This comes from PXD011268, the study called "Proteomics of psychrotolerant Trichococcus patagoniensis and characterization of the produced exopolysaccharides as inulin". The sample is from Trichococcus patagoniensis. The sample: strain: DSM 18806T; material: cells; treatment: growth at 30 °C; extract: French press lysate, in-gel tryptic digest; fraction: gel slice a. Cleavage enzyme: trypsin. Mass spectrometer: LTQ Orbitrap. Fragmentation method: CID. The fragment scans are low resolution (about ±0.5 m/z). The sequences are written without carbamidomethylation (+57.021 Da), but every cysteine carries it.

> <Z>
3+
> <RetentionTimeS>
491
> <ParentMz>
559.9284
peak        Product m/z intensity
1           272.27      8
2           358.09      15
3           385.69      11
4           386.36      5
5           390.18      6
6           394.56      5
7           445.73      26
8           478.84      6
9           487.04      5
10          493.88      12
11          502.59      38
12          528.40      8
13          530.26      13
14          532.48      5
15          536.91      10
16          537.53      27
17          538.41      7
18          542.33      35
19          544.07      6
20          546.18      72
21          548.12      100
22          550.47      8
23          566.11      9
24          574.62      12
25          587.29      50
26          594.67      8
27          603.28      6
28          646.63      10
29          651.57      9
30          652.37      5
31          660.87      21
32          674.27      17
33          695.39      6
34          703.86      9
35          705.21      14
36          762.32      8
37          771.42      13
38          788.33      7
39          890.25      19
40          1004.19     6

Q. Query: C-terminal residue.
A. The residue is arginine (R).

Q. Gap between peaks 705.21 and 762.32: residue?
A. Difference 57.11, in line with glycine (G) (residue mass 57.02).

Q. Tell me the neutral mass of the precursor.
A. 1676.763 Da, calculated as (m/z − 1.00728) × 3.

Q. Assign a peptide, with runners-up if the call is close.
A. SNRPSYGQNSGGSNPR (0.99)

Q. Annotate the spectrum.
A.
- 272.27: y2
- 530.26: y5
- 587.29: y6
- 674.27: y7
- 788.33: y8
- 394.56: y8^2
- 660.87: y13^2
- 358.09: b3
- 542.33: b5
- 705.21: b6
- 762.32: b7
- 890.25: b8
- 445.73: b8^2
- 502.59: b9^2
- 546.18: b10^2
- 574.62: b11^2
- 646.63: b13^2
- 703.86: b14^2
- 385.69: y8-18^2
- 493.88: b9-18^2
- 566.11: b11-18^2 or b11-17^2
- 594.67: b12-18^2 or b12-17^2

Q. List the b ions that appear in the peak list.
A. b3, b5, b6, b7, b8, b9, b10, b11, b13 and b14.

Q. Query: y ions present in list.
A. y2, y5, y6, y7, y8 and y13.

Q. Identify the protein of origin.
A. Translation initiation factor IF-2 (infB, A0A2T5IKA0), residues 180 to 195.